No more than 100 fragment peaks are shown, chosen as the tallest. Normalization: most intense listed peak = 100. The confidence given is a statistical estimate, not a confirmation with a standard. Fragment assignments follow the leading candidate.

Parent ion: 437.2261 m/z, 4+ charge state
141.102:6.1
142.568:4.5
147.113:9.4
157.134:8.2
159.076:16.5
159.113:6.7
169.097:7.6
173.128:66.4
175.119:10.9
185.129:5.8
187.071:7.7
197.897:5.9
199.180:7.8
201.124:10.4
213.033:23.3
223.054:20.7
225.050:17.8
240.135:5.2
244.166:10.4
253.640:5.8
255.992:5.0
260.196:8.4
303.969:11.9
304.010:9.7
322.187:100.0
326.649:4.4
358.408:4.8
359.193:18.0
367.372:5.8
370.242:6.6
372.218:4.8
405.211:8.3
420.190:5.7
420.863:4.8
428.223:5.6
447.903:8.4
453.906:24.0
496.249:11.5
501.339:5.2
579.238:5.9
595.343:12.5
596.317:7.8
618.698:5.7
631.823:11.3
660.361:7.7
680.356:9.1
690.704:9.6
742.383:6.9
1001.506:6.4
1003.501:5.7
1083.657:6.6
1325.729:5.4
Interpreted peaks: y_1 +K at 147.113, y_3 +PD at 359.193, y_4 +H at 496.249, y_11^2+ at 596.317, y_12^2+ +A at 631.823, y_13^2+ +P at 680.356, y_13^3+ at 453.906, b_2 +TV at 201.124, a_2 at 173.128, APA internal at 240.135
Likeliest peptide: TVDAPASIHSASLHPDK 90%
Molecular formula: C75H120N22O26 | Intensity explained: 28% | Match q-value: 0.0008 | Protein: Serine-threonine kinase receptor-associated protein (strap, Q7ZW92) | Protein positions: 220-236 | Protein's organism: Danio rerio | Neutral mass: 1744.875 Da | Order not fixed by the main ion series: T1-V2, D3-A4, S7-L13, P15-D16

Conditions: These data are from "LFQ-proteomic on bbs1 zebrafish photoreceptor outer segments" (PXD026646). Origin (species): Danio rerio. Enzymatic digestion was performed using trypsin. MS instrument: Q Exactive HF | fragmentation: HCD.